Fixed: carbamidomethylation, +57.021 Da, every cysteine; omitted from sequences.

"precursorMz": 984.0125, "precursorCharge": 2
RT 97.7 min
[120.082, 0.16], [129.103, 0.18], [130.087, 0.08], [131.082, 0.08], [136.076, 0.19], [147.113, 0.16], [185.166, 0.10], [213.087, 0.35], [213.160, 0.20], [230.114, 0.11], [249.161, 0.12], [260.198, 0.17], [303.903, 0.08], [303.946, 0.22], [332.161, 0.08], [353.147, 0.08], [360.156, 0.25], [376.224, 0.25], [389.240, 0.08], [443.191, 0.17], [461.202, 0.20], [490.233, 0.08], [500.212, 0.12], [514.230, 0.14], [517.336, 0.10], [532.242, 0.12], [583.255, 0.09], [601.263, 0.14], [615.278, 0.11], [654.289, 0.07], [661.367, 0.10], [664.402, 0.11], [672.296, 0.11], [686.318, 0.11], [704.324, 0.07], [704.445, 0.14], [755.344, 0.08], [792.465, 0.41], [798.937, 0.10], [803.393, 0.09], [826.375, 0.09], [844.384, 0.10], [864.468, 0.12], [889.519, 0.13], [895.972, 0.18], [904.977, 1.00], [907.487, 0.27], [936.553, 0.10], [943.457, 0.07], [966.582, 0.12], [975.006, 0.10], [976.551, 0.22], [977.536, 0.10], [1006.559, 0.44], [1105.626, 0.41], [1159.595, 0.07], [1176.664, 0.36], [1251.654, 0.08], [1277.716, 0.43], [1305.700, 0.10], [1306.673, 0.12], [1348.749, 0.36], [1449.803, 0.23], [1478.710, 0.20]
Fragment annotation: 147.113: y1 +K, 260.198: y2 +I, 389.240: y3 +E, 517.336: y4 +K, 664.402: y5 +F, 792.465: y7 +GA, 907.487: y8 +D, 1006.559: y9 +V, 1105.626: y10 +V, 1176.664: y11 +A, 1277.716: y12 +T, 1348.749: y13 +A, 1449.803: y14 +T, 798.937: y15^2 +F, 904.977: y17^2 +PD, 129.103: y1-H2O, 130.087: y1-NH3, 895.972: y17-H2O^2, 353.147: b4-H2O, 500.212: b5-H2O, 601.263: b6-H2O, 672.296: b7-H2O, 844.384: b9-H2O, 943.457: b10-H2O, 131.082: a2, 975.006: prec-H2O^2, 213.087: internal PD, 360.156: internal PDF, 461.202: internal PDFT, 532.242: internal PDFTA, 120.082: F immonium
Peptide: SAPDFTATAVVDGAFKEIK
Match confidence: confident
Modified residues: none | Molecular formula: C89H139N21O29 | Calculated mass: 1966.0048 Da | Precursor mass error: +2.9 ppm | Matched intensity: 63% | From protein: Peroxiredoxin-2 (Prdx2, Q61171) | Species: Mus musculus

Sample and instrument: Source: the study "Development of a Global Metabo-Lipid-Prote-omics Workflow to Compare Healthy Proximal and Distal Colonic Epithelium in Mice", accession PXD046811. The sample material stems from Mus musculus. Sample details: genotype: wild type; health: healthy. Digestion protease: trypsin. Acquisition details: instrument Q Exactive HF-X, fragmentation HCD.